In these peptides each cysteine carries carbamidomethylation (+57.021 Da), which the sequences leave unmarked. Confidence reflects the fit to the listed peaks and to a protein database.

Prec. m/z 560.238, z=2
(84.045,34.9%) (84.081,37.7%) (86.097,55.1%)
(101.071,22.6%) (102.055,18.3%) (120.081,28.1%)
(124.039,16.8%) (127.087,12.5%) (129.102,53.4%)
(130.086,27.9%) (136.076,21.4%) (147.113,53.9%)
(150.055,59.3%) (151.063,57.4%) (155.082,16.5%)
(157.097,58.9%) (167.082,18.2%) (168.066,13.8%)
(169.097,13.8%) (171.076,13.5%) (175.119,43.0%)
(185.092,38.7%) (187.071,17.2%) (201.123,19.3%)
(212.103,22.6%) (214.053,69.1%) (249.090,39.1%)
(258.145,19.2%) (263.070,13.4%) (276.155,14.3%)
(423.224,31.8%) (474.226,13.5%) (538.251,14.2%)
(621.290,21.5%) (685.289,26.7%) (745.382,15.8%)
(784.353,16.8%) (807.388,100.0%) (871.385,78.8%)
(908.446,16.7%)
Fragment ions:
  807.39 y7-CH4SO
  871.39 y7
  147.11 y1
  129.10 y1-H2O
  249.09 b2
  185.09 b2-CH4SO
  84.08 immonium K-NH3
  84.05 immonium E-H2O
  423.22 y3
  120.08 immonium F
  130.09 y1-NH3
  685.29 y5
  621.29 y5-CH4SO
  258.15 y2-H2O
  102.06 immonium E
  784.35 y6
  276.16 y2
  538.25 y4
Candidate sequences: {"TM[Oxidation]SVM[Oxidation]DFEK": "99%"}
Modifications: oxidation on M2 and oxidation on M5; Calculated mass: 1118.4624 Da; Bond coverage: 7 of 8; Source protein: Putative ATP-dependent RNA helicase DHX57 (Dhx57, Q6P5D3); Precursor neutral mass: 1118.461 Da; Residues the ladder does not order: T1-M2

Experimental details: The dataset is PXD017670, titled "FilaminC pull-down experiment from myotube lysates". Species in the dataset: Homo sapiens and Mus musculus. Conditions of this sample: strain: C2 myotubes; material: myotube lysate pull-down eluate (gel band). Enzymatic digestion was performed using trypsin. Instrument for these spectra: Q Exactive. The peak lists were processed by MaxQuant, which moves fragments of known charge to their 1+ m/z.